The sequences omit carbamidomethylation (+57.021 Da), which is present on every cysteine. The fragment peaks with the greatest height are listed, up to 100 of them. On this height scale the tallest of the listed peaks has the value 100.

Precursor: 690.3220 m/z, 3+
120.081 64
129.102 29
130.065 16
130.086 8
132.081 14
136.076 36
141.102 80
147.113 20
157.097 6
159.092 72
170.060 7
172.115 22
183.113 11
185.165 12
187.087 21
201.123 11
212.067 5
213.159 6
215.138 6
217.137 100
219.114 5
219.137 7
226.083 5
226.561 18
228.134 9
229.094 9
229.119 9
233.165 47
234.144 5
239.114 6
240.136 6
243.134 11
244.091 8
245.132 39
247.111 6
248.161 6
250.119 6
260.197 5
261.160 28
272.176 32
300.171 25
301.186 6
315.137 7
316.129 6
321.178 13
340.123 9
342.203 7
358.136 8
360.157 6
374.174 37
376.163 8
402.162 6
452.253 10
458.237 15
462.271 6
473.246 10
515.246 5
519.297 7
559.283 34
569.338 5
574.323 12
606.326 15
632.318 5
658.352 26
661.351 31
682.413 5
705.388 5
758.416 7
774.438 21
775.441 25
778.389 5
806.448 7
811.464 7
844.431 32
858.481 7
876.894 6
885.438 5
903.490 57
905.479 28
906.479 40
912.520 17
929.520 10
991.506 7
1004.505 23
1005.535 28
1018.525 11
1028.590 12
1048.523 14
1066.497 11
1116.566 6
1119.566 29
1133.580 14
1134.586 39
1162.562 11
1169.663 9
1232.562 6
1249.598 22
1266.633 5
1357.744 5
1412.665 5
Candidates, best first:
  LWENNYSNGFWVTHSSK (confidence 0.99)
Mods: none
Molecular formula: C95H129N25O28
Precursor mass error: +0.1 ppm
Backbone bonds with an ion: 13 of 16
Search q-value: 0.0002
Order not shown by the fragments: L1-W2, E3-N5
Assignments: imm F = 120.081; y1-H2O = 129.102; y1-NH3 = 130.086; imm Y = 136.076; y1 = 147.113; imm W = 159.092; y2 = 234.144; a2 = 272.176; b2 = 300.171; y3 = 321.178; internal-ENN-H2O = 340.123; internal-ENN = 358.136; y4 = 458.237; y5 = 559.283; y6 = 658.352; y7 = 844.431; y15-NH3^2+ = 876.894; y8 = 991.506; y9 = 1048.523; y10 = 1162.562; y11-NH3 = 1232.562; y11 = 1249.598; y12 = 1412.665
Another precursor seems to contribute: MIEVMISGEQIK/2 at m/z 689.36, with b2 = 245.132; y2 = 260.197; b3 = 374.174; b4 = 473.246; y5 = 574.323; y6 = 661.351; y7 = 774.438; y8 = 905.479

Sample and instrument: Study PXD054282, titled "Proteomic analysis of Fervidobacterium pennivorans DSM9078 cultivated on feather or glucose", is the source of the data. Sample source (organism): Fervidobacterium pennivorans DSM 9078. Proteins were extracted by bead-beating, briefly run into SDS-PAGE as a single band, alkylated and digested with trypsin. Peptides were analysed on an Orbitrap Exploris 480 in data-dependent mode and quantified by spectral counting. Recorded for this sample: strain: DSM 9078; genome: CP003260. Digestion protease: trypsin. The instrument in this experiment was Orbitrap Exploris 480.